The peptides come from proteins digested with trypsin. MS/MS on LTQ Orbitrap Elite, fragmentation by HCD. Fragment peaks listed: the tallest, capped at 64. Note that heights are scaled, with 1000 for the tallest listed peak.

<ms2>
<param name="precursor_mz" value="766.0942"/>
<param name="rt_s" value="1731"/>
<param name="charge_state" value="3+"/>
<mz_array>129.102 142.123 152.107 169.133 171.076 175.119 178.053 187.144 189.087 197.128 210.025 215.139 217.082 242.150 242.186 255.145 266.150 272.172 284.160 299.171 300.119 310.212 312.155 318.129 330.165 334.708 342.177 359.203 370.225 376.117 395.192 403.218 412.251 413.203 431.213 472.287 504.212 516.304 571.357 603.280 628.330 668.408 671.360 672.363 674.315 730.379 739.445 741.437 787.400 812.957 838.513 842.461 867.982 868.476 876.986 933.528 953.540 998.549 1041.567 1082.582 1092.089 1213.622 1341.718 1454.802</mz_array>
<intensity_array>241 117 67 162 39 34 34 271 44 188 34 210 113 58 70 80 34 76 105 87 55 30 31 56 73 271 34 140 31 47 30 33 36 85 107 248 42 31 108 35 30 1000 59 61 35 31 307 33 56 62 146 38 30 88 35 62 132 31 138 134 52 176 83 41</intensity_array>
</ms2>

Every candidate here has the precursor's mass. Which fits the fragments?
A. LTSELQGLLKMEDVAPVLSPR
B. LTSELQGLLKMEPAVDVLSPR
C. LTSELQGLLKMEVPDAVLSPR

A

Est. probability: 0.99
Fragment assignments:
- 171.076: internal TS-H2O
- 175.119: y1
- 187.144: a2
- 189.087: internal TS
- 197.128: b2-H2O
- 215.139: b2
- 217.082: internal SE
- 242.150: internal LQ
- 242.186: internal LK
- 255.145: y2-NH3
- 272.172: y2
- 284.160: b3-H2O
- 299.171: internal LQG
- 300.119: internal TSE-H2O
- 310.212: internal PVL
- 312.155: internal SEL-H2O
- 318.129: internal TSE
- 330.165: internal SEL
- 334.708: y6^2+
- 342.177: y3-NH3
- 359.203: y3
- 370.225: y7^2+
- 376.117: internal MED
- 403.218: a4
- 413.203: b4-H2O
- 431.213: b4
- 472.287: y4
- 504.212: internal KMED
- 571.357: y5
- 668.408: y6
- 671.360: y12^2+
- 739.445: y7
- 812.957: y15^2+
- 838.513: y8
- 842.461: b8
- 867.982: y16-H2O^2+
- 868.476: y16-NH3^2+
- 876.986: y16^2+
- 933.528: y17^2+
- 953.540: y9
- 1041.567: y19^2+
- 1082.582: y10
- 1092.089: y20^2+
- 1213.622: y11
- 1341.718: y12
- 1454.802: y13